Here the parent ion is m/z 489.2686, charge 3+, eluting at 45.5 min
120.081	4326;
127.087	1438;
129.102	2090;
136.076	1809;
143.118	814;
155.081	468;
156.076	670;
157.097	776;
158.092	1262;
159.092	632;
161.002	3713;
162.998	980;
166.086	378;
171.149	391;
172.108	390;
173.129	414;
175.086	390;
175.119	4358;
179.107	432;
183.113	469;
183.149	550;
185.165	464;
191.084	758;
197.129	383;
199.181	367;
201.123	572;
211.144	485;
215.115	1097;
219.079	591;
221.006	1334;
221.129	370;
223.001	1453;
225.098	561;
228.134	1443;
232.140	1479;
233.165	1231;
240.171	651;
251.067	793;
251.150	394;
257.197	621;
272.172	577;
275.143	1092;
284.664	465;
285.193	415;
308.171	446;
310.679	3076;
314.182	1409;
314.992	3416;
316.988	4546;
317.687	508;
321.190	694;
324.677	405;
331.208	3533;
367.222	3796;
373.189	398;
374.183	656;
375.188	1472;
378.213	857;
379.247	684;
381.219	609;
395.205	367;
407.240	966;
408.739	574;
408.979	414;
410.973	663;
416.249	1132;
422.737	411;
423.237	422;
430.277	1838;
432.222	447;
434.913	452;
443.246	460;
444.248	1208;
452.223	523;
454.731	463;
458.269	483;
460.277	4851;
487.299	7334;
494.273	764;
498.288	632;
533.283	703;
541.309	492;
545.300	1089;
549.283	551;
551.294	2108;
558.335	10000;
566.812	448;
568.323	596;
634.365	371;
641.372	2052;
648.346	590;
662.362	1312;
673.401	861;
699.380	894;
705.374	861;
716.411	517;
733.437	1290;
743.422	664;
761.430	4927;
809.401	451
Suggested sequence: VGLHSGPLM[Oxidation]AGVVGR
Confidence: 0.99
PTMs: oxidation on M9 | Monoisotopic mass: 1464.7871 Da | Mass error: -2.1 ppm | Share of listed intensity explained: 44% | Bond coverage: 12 of 14 | Order not shown by the fragments: V1-G2, L3-H4
Fragment ions: 129.102 is a2, 157.097 is b2, 158.092 is y1-NH3, 175.119 is y1, 215.115 is y2-NH3, 228.134 is internal-AGV, 232.140 is y2, 308.171 is internal-GLH, 314.182 is y3-NH3, 324.677 is b7++, 331.208 is y3, 379.247 is a4, 381.219 is b8++, 395.205 is internal-GLHS, 407.240 is b4, 430.277 is y4, 454.731 is b9++, 487.299 is y5, 494.273 is b5, 533.283 is b6-H2O, 541.309 is y6-NH3, 551.294 is b6, 558.335 is y6, 641.372 is y7-CH4SO, 648.346 is b7, 705.374 is y7, 733.437 is a8, 743.422 is b8-H2O, 761.430 is b8

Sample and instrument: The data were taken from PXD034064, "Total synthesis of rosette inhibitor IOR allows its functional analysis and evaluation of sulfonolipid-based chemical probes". The peptides result from digestion with trypsin.